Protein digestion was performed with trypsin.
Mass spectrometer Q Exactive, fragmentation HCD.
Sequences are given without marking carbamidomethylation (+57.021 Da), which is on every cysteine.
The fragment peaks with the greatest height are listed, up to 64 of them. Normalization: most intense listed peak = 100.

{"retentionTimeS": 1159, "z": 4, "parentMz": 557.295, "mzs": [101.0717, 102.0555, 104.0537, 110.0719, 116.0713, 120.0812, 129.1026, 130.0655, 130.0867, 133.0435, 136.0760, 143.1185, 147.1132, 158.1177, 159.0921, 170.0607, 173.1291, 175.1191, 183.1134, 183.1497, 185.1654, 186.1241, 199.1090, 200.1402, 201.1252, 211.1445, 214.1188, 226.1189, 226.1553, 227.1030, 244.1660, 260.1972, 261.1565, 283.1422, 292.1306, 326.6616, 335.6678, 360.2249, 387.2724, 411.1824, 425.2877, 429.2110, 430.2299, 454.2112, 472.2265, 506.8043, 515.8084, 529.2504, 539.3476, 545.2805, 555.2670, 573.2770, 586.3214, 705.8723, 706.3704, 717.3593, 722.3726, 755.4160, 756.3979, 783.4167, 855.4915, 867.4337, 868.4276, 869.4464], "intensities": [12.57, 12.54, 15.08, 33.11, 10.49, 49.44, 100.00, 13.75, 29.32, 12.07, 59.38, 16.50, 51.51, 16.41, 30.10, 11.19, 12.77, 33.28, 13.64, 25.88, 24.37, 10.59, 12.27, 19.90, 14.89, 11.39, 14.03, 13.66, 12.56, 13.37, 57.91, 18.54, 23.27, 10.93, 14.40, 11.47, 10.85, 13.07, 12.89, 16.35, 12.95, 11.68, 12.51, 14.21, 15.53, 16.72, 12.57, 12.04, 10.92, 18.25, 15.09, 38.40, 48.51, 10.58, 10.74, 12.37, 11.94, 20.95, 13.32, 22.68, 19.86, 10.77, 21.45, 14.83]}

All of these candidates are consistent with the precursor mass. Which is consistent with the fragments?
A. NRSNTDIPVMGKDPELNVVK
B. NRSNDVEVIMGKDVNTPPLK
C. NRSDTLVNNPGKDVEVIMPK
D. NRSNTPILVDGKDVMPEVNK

Option D.

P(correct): 0.99
What each peak is: imm E = 102.0555 | imm M = 104.0537 | y1-H2O = 129.1026 | y1-NH3 = 130.0867 | y1 = 147.1132 | y2 = 261.1565 | b6-H2O 2+ = 326.6616 | b6 2+ = 335.6678 | y3 = 360.2249 | b4-H2O = 454.2112 | b4 = 472.2265 | a5 = 545.2805 | b5-H2O = 555.2670 | b5 = 573.2770 | y5 = 586.3214 | b13 2+ = 705.8723 | b13 2+ iso1 = 706.3704 | y6 = 717.3593 | y13 2+ = 722.3726 | b14 2+ = 755.4160 | b7 = 783.4167 | b16 2+ = 869.4464